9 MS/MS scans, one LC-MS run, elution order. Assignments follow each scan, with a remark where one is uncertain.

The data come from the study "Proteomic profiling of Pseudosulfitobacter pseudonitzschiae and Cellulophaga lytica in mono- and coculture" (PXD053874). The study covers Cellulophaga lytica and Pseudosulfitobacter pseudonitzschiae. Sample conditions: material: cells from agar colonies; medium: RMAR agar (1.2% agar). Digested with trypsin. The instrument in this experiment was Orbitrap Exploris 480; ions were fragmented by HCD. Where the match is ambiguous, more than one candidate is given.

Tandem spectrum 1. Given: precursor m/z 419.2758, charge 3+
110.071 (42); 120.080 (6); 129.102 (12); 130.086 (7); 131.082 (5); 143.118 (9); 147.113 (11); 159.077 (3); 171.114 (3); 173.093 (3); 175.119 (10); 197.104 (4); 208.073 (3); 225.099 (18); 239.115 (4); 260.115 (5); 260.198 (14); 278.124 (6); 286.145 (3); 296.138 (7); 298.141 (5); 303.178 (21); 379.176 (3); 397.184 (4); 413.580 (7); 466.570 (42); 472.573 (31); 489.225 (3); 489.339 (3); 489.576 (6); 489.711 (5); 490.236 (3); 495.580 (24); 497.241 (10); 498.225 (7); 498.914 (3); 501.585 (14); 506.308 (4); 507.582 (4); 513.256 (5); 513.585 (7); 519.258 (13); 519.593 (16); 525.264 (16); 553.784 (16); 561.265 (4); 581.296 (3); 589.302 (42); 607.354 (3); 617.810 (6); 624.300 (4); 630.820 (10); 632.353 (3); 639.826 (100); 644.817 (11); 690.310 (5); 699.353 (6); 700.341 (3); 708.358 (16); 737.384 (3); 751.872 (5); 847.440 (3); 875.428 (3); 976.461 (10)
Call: KIANGGILITKK, probability 60%; or something unlisted, probability 40%
Explained peaks:
- 147.11: y1
- 489.34: y4
- 129.10: y1-H2O
- 130.09: y1-NH3

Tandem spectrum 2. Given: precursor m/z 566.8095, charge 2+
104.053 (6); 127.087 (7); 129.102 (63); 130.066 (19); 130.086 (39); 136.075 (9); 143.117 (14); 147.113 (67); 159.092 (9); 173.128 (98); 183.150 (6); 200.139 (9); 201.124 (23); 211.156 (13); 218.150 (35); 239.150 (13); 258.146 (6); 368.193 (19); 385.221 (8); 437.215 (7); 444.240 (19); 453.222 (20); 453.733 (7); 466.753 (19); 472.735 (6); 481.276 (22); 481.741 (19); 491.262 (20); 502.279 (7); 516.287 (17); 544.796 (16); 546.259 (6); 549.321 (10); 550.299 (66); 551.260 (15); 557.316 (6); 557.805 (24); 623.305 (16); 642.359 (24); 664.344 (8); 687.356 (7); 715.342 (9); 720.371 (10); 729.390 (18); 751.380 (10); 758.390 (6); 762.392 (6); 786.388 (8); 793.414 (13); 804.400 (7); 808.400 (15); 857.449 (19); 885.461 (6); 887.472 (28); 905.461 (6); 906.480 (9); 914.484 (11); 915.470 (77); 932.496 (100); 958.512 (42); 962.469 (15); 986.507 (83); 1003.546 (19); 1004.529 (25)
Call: TVGLRDSWAK, probability 99%
Modified residues: none | Precursor mass error: +0.7 ppm | Matched intensity: 61% | Organism: Cellulophaga lytica | Order not shown by the fragments: R5-D6
Explained peaks:
- 147.11: y1
- 218.15: y2
- 491.26: y4
- 762.39: y6
- 932.50: y8
- 466.75: y8++
- 516.29: y9++
- 201.12: b2
- 258.15: b3
- 642.36: b6
- 729.39: b7
- 915.47: b8
- 986.51: b9
- 129.10: y1-H2O
- 130.09: y1-NH3
- 200.14: y2-H2O
- 914.48: y8-H2O
- 173.13: a2
- 887.47: a8
- 958.51: a9
- 557.81: parent-H2O++
- 385.22: int. LRD
- 159.09: immonium W

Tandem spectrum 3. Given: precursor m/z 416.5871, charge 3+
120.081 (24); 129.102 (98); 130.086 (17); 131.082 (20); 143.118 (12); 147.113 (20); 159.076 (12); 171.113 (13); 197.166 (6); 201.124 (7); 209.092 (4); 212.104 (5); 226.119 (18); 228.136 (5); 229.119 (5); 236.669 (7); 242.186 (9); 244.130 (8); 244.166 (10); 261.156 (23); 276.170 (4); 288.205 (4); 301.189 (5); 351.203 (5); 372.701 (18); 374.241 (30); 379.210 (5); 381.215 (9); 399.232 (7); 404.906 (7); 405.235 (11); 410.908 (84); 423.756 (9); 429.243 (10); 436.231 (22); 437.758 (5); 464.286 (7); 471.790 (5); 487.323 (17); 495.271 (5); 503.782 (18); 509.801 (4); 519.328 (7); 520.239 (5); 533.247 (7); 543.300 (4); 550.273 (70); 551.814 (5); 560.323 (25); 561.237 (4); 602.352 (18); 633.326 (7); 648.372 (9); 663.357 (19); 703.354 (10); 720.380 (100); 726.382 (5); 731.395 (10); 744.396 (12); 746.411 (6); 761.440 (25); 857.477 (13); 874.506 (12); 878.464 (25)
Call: KLKFEDILNK, probability 90%
Modified residues: none | Precursor mass error: +8.8 ppm | Matched intensity: 56% | Organism: Cellulophaga lytica | Order not shown by the fragments: none
Explained peaks:
- 147.11: y1
- 261.16: y2
- 131.08: y2++
- 374.24: y3
- 487.32: y4
- 244.17: y4++
- 602.35: y5
- 731.40: y6
- 878.46: y7
- 503.78: y8++
- 560.32: y9++
- 242.19: b2
- 381.22: b6++
- 874.51: b7
- 437.76: b7++
- 129.10: y1-H2O
- 130.09: y1-NH3
- 244.13: y2-NH3
- 495.27: y8-NH3++
- 551.81: y9-NH3++
- 744.40: b6-NH3
- 372.70: b6-NH3++
- 857.48: b7-NH3
- 429.24: b7-NH3++
- 410.91: parent-NH3+++
- 201.12: int. DI-CO
- 228.14: int. LN
- 229.12: int. DI
- 276.17: int. KF
- 520.24: int. KFED
- 120.08: immonium F
Probable second peptide in the scan: IGINGFGR (2+), giving b2 171.11, y3 379.21, y4 436.23, y5 550.27, y6 663.36, y7 720.38

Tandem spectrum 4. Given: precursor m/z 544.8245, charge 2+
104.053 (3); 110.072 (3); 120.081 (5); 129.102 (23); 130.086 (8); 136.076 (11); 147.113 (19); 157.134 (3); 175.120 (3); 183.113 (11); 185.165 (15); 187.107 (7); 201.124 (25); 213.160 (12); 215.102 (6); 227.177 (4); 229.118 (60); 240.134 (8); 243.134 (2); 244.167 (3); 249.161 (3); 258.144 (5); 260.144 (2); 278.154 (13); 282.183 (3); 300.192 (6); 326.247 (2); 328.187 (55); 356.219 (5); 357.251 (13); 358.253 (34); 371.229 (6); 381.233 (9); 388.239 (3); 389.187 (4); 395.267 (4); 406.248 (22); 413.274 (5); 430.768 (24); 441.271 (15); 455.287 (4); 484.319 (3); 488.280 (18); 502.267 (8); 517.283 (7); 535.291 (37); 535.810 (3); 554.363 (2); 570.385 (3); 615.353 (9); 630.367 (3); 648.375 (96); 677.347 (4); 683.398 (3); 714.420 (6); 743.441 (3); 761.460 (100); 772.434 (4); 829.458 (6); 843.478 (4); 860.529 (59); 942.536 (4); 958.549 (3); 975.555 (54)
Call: LDVLLEKMK, probability 99%
Modified residues: none | Precursor mass error: +3.1 ppm | Matched intensity: 84% | Organism: Cellulophaga lytica | Order not shown by the fragments: none
Explained peaks:
- 147.11: y1
- 278.15: y2
- 406.25: y3
- 535.29: y4
- 648.38: y5
- 761.46: y6
- 381.23: y6++
- 860.53: y7
- 430.77: y7++
- 975.56: y8
- 488.28: y8++
- 229.12: b2
- 328.19: b3
- 441.27: b4
- 683.40: b6
- 942.54: b8
- 129.10: y1-H2O
- 130.09: y1-NH3
- 260.14: y2-H2O
- 388.24: y3-H2O
- 517.28: y4-H2O
- 630.37: y5-H2O
- 201.12: a2
- 300.19: a3
- 413.27: a4
- 185.17: int. VL-CO
- 187.11: int. DV-CO
- 213.16: int. VL
- 215.10: int. DV
- 227.18: int. LL
- 240.13: int. EK-H2O
- 243.13: int. LE
- 258.14: int. EK
- 326.25: int. VLL
- 356.22: int. LLE
- 371.23: int. LEK
- 389.19: int. EKM
- 455.29: int. VLLE
- 502.27: int. LEKM
- 104.05: immonium M

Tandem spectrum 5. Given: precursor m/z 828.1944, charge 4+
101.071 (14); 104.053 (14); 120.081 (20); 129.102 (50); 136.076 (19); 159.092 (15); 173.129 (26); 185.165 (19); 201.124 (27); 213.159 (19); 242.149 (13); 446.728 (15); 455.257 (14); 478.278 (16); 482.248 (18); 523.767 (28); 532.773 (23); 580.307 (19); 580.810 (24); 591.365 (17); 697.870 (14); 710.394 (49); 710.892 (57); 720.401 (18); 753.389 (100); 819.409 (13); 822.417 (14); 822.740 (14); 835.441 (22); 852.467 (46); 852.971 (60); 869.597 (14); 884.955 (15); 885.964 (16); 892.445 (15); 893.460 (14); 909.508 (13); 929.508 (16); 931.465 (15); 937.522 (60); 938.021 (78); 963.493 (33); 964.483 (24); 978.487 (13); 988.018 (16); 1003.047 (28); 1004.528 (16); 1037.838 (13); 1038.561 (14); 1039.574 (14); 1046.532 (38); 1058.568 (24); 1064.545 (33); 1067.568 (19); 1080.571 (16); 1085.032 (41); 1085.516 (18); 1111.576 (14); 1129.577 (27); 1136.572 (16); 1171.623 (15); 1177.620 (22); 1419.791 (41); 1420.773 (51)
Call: HVAGLIEDGATLQMGIGNIPNAVLSNLGNHKR, probability 90%
Modified residues: none | Precursor mass error: +2.2 ppm | Matched intensity: 54% | Organism: Cellulophaga lytica | Order not shown by the fragments: H1-L5, G15-I16, G17-I19, P20-V23, L24-N26, L27-R32
Explained peaks:
- 242.15: y6+++
- 1038.56: y9
- 1419.79: y13
- 710.39: y13++
- 852.47: y16++
- 937.52: y18++
- 1003.05: y19++
- 478.28: b5
- 591.37: b6
- 720.40: b7
- 835.44: b8
- 892.45: b9
- 446.73: b9++
- 963.49: b10
- 482.25: b10++
- 1064.55: b11
- 532.77: b11++
- 1177.62: b12
- 1136.57: b23++
- 1058.57: y20-NH3++
- 1046.53: b11-H2O
- 523.77: b11-H2O++
- 580.31: b12-H2O++
- 101.07: immonium Q
- 104.05: immonium M
- 580.81: b12-H2O++ isotope
- 710.89: y13++ isotope
- 852.97: y16++ isotope
- 938.02: y18++ isotope
- 1039.57: y9 isotope

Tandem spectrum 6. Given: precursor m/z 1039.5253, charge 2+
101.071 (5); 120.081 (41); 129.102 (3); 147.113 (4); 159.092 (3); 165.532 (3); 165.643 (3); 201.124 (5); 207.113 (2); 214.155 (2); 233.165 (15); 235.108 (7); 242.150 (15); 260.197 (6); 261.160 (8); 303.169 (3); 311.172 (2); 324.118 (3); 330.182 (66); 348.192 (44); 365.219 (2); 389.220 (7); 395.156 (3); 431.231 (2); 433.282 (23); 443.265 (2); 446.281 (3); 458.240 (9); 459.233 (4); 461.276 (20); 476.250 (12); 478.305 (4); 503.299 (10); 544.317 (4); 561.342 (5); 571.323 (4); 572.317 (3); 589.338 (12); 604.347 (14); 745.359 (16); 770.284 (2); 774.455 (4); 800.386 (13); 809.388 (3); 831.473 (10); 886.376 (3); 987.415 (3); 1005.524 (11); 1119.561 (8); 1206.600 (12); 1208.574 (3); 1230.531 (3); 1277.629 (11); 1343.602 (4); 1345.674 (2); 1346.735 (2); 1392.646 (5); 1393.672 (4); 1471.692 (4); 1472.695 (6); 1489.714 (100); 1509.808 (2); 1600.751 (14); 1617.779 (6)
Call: LSFIQPDASNC[+71.0371]GGITGWLK, probability 90%
Organism: Cellulophaga lytica
Explained peaks:
- 147.11: y1
- 260.20: y2
- 446.28: y3
- 503.30: y4
- 604.35: y5
- 774.46: y7
- 831.47: y8
- 1005.52: y9
- 1119.56: y10
- 1206.60: y11
- 1277.63: y12
- 1392.65: y13
- 1489.71: y14
- 745.36: y14++
- 1617.78: y15
- 809.39: y15++
- 201.12: b2
- 348.19: b3
- 461.28: b4
- 589.34: b5
- 129.10: y1-H2O
- 1471.69: y14-H2O
- 1472.70: y14-NH3
- 1600.75: y15-NH3
- 800.39: y15-H2O++
- 330.18: b3-H2O
- 443.27: b4-H2O
- 571.32: b5-H2O
- 1343.60: b13-H2O
- 433.28: a4
- 561.34: a5
- 207.11: int. SF-CO
- 214.16: int. IQ-CO
- 233.17: int. FI-CO
- 235.11: int. SF
- 242.15: int. IQ
- 261.16: int. FI
- 389.22: int. FIQ
- 458.24: int. ITGW
- 476.25: int. SFIQ
- 101.07: immonium Q
- 120.08: immonium F
- 159.09: immonium W

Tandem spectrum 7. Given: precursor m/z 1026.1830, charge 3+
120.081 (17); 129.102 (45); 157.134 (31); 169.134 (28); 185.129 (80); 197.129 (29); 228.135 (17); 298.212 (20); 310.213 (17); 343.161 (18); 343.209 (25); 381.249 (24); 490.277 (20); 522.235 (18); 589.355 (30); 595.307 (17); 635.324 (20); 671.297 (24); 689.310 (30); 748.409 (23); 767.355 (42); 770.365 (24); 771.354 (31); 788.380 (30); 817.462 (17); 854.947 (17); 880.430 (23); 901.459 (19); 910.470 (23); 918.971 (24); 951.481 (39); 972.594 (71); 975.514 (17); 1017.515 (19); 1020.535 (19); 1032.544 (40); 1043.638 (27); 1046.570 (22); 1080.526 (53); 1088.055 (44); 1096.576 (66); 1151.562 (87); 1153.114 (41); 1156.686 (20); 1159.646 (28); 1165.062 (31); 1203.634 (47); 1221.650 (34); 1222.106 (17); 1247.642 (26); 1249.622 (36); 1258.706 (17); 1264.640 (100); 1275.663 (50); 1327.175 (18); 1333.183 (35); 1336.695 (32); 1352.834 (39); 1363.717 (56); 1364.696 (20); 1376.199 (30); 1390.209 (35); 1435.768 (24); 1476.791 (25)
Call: MFKDLINYFDEGDVMVLNNTKVFPAR, probability 90%
Modified residues: none | Precursor mass error: +2.4 ppm | Matched intensity: 14% | Organism: Cellulophaga lytica | Order not shown by the fragments: M1-D4, N7-M15, N18-K21, P24-R26
Explained peaks:
- 343.21: y3
- 490.28: y4
- 589.36: y5
- 1046.57: y9
- 1159.65: y10
- 1258.71: y11
- 1165.06: y20++
- 522.24: b4
- 635.32: b5
- 748.41: b6
- 1017.52: y18-H2O++
- 1327.18: y23-NH3++
- 120.08: immonium F

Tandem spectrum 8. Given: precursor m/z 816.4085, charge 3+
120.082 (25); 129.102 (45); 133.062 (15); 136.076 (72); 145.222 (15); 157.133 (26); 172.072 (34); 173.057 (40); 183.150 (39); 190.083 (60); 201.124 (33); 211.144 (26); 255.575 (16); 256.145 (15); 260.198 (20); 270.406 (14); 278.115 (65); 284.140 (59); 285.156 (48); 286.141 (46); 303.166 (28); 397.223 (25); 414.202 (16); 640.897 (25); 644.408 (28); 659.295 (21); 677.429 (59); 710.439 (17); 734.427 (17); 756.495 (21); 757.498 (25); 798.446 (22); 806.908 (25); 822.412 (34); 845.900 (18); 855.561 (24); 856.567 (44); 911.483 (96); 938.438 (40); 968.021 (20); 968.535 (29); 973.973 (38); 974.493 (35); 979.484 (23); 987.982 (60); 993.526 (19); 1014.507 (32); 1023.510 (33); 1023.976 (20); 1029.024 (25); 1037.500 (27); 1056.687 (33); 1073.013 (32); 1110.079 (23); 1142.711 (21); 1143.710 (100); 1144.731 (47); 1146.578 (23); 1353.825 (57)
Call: NGIENMLKNMMGDKIGEVVALNG, probability 90%
Modified residues: none | Precursor mass error: +0.7 ppm | Matched intensity: 23% | Organism: Cellulophaga lytica | Order not shown by the fragments: N1-G2, N5-N9, M10-E17, N22-G23
Explained peaks:
- 190.08: y2
- 303.17: y3
- 172.07: b2
- 285.16: b3
- 414.20: b4
- 1014.51: b9
- 938.44: b17++
- 987.98: b18++
- 1037.50: b19++
- 1073.01: b20++
- 173.06: y2-NH3
- 286.14: y3-NH3

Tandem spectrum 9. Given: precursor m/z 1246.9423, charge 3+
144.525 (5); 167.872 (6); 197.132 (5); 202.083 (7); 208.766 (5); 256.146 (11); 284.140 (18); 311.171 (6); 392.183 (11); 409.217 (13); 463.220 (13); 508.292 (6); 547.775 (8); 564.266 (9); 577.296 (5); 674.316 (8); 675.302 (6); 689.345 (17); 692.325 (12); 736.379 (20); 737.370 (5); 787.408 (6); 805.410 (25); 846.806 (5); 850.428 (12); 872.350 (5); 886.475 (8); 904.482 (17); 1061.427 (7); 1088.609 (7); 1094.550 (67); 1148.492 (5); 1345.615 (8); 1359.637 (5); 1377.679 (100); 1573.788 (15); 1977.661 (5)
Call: DIYATQIVLAQGDGNNSQYNPVPWPFNPMVFSR, probability 90%
Modified residues: none | Precursor mass error: +3.0 ppm | Matched intensity: 85% | Organism: Cellulophaga lytica | Order not shown by the fragments: D1-Y3, L9-A10, Q11-N20, P21-V22, P23-W24, P25-F26, P28-M29, F31-R33
Explained peaks:
- 409.22: y3
- 508.29: y4
- 736.38: y6
- 850.43: y7
- 1094.55: y9
- 547.78: y9++
- 1377.68: y11
- 689.35: y11++
- 1573.79: y13
- 787.41: y13++
- 392.18: b3
- 463.22: b4
- 564.27: b5
- 692.33: b6
- 805.41: b7
- 904.48: b8
- 1088.61: b10
- 674.32: b6-H2O
- 675.30: b6-NH3
- 886.48: b8-H2O
- 202.08: int. NS
- 256.15: int. PW-CO
- 284.14: int. PW
- 311.17: int. NPV